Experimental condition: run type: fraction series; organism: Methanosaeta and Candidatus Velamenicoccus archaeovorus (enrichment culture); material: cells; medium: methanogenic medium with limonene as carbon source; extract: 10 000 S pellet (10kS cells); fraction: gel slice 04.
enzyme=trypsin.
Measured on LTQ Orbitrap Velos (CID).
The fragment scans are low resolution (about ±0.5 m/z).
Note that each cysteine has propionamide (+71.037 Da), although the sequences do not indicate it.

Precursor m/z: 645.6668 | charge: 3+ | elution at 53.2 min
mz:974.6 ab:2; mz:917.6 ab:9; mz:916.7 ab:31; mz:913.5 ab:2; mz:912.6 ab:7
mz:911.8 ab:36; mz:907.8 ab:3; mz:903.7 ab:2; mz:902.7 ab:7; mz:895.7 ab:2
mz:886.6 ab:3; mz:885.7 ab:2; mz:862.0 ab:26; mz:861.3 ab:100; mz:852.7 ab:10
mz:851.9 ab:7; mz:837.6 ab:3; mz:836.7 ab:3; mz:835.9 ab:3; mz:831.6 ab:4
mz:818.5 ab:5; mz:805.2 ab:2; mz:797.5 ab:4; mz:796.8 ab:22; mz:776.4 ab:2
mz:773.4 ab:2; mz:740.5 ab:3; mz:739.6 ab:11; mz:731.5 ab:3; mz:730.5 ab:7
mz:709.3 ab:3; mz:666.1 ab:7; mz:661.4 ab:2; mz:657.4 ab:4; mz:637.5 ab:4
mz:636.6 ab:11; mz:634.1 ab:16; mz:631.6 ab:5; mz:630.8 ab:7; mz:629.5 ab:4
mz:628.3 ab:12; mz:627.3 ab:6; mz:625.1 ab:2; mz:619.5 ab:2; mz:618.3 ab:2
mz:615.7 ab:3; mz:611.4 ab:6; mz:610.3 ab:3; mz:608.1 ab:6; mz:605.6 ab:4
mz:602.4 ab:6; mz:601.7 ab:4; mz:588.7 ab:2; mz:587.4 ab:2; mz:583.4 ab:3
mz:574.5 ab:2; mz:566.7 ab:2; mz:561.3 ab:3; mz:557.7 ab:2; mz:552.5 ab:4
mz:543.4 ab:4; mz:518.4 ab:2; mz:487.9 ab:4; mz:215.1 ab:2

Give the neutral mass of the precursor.
Computed: 1933.979 Da. Method: (m/z − 1.00728) × 3.

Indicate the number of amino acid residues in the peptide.
Residues: 16.

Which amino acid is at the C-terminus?
K = lysine.

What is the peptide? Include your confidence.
{"LTENFQVESELHYVVK": "99%"}

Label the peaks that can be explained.
y8 (974.6); y9(2+) (552.5); y12(2+) (739.6); y13(2+) (796.8); y14(2+) (861.3); y15(2+) (911.8); b2 (215.1); y5-17 (628.3); b11-18(2+) (636.6); y5-17 13C (629.5)

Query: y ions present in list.
y8, y9, y12, y13, y14 and y15.

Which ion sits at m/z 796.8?
Ion: y13(2+). m/z: 796.8. Corresponds to the last 13 residues (NFQVESELHYVVK), charge 2+.

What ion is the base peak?
The annotation at m/z 861.3 is y14(2+), which stands for the last 14 residues (ENFQVESELHYVVK), charge 2+.

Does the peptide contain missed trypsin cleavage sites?
No site was missed.